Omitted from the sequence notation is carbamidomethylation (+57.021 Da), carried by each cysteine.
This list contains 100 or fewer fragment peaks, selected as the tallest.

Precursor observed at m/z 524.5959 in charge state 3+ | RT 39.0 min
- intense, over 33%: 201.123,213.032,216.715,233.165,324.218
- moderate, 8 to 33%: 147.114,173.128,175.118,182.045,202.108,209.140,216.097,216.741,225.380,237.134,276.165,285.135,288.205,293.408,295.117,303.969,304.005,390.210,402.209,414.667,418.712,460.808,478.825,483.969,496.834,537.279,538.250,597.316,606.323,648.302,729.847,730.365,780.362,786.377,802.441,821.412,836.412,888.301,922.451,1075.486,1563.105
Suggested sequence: LFHVHGTNEFNTR 0.99
Modified residues: none | Error: +1.1 ppm | Explained intensity: 21% | Bond coverage: 7 of 12 | Protein: Villin-1 (vil1, F1QVU3) | Order not fixed by the main ion series: F2-V4, H5-T7, N8-E9
Fragment annotation:
- y1, 175.118
- y2, 276.165
- y3, 390.210
- y4, 537.279
- y6, 780.362
- y9, 1075.486
- y9(2+), 538.250
- y12(2+), 729.847
- y5-H2O, 648.302
- a2, 233.165

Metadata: Source organism: Danio rerio. Conditions of this sample: material: photoreceptor outer segments (retina); genotype: bbs1 knockout; time: adult, 5 months; extract: sucrose gradient enriched outer segments. The digesting enzyme was trypsin. Acquired on Q Exactive HF with HCD.